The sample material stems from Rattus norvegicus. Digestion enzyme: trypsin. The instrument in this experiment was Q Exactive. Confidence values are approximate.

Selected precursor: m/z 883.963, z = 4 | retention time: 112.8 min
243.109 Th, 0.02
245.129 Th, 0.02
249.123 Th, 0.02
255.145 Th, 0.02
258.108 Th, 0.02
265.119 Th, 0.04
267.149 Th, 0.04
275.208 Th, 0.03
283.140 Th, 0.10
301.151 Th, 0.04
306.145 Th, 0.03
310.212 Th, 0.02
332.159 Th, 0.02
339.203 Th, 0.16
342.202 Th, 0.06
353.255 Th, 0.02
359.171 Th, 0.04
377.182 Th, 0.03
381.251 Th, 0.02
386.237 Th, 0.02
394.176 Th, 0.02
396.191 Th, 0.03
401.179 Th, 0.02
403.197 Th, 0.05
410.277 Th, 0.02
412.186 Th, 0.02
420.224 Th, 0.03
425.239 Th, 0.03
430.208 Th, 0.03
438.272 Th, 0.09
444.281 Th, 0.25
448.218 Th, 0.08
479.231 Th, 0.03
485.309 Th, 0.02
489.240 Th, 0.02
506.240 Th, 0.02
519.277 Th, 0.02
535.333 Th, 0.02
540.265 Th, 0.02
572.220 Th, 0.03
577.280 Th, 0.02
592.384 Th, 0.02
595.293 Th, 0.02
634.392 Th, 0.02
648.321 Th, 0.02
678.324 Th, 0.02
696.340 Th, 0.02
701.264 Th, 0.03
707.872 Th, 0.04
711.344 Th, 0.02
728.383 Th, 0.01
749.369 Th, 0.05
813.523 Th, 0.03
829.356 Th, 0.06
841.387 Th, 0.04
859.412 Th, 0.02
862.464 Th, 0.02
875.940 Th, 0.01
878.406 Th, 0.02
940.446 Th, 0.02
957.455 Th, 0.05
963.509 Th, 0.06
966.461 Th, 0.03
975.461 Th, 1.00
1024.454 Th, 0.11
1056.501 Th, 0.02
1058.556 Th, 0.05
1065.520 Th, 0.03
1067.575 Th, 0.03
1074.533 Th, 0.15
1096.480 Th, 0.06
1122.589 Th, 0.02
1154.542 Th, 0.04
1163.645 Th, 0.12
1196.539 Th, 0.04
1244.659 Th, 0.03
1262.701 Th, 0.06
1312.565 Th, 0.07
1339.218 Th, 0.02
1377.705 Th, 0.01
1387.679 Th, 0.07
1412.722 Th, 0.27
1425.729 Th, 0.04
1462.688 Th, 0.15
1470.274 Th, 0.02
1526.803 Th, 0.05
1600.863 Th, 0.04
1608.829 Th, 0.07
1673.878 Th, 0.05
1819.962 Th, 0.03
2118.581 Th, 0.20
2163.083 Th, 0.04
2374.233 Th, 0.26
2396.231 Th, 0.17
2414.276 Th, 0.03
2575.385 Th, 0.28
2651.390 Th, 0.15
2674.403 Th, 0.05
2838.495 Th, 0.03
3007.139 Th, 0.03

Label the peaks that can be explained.
y2 275.208, y4 519.277, y5 648.321, y6 749.369, y7 878.406, y8 975.461, y9 1074.533, y12 1412.722, y14 1608.829, y22 2+ 1244.659, y23 2575.385, y24 2674.403, b4 301.151, b5 448.218, b6 595.293, b7 696.340, b8 859.412, y3-H2O 386.237, y8-H2O 957.455, y8-H2O 2+ 479.231, y9-H2O 1056.501, y19-NH3 2+ 1058.556, y20-NH3 2+ 1122.589, b4-H2O 283.140, b5-H2O 430.208, b6-H2O 577.280, b7-H2O 678.324, b8-H2O 841.387, b9-H2O 940.446, a5 420.224, internal NQ 243.109, internal FT 249.123, internal QE 258.108, internal TY 265.119, internal SAF 306.145, internal LPV 310.212, internal PQL 339.203, internal ASAF 377.182, internal FTY-H2O 394.176, internal FFT 396.191, internal FTY 412.186, internal VPQL 438.272, internal PETED 572.220, internal PVPQLV 634.392, internal PETEDE 701.264

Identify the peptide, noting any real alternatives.
AASAFFTYVSLNQEGKPLPVPQLVPETEDEKK
Posterior probability: 99%

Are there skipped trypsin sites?
1, C-terminal to K31.